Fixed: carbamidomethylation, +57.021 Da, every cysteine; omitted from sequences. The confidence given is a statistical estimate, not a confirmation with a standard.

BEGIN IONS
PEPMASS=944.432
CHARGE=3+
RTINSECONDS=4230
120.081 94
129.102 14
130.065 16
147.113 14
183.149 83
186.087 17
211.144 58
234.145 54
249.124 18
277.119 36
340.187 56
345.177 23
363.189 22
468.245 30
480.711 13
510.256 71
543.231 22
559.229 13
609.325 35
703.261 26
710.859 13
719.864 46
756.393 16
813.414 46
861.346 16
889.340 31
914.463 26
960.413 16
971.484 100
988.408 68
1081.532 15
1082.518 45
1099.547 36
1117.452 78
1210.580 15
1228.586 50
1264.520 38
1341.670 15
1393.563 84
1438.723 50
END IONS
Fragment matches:
mz,ion
147.113,y1 +K
234.145,y2 +S
363.189,y3 +E
510.256,y4 +F
609.325,y5 +V
756.393,y6 +F
813.414,y7 +G
914.463,y8 +T
971.484,y9 +G
1099.547,y10 +Q
1228.586,y11 +E
1341.670,y12 +L
1438.723,y13 +P
719.864,y13++
186.087,b2 +GQ
543.231,b5 +YGH
703.261,b6 +C
889.340,b7 +W
988.408,b8 +V
1117.452,b9 +E
559.229,b9++
1264.520,b10 +F
1393.563,b11 +E
129.102,y1-H2O
345.177,y3-H2O
1081.532,y10-H2O
1082.518,y10-NH3
1210.580,y11-H2O
710.859,y13-H2O++
861.346,a7
960.413,a8
183.149,int. PL-CO
211.144,int. PL
249.124,int. EF-CO
277.119,int. EF
340.187,int. EPL
468.245,int. PLEQ
120.081,imm(F)
Best candidate: GQYGHCWVEFEPLEQGTGFVFESK
Reliability: 99%
PTMs: only the fixed ones
Formula: C130H179N31O39S
Calculated monoisotopic mass: 2830.2697 Da
Explained intensity: 98%
Cleavages seen: 20 of 23
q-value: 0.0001
Protein: Elongation factor G (fusA, A0A857DG05)
Taxon: Dehalobacter restrictus
Measured neutral mass: 2830.274 Da

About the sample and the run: Species: Dehalobacter restrictus. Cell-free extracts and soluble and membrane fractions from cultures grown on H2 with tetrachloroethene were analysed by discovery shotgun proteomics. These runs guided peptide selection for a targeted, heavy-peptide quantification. Enzyme: trypsin. Spectra from Orbitrap Exploris 480, fragmentation method HCD.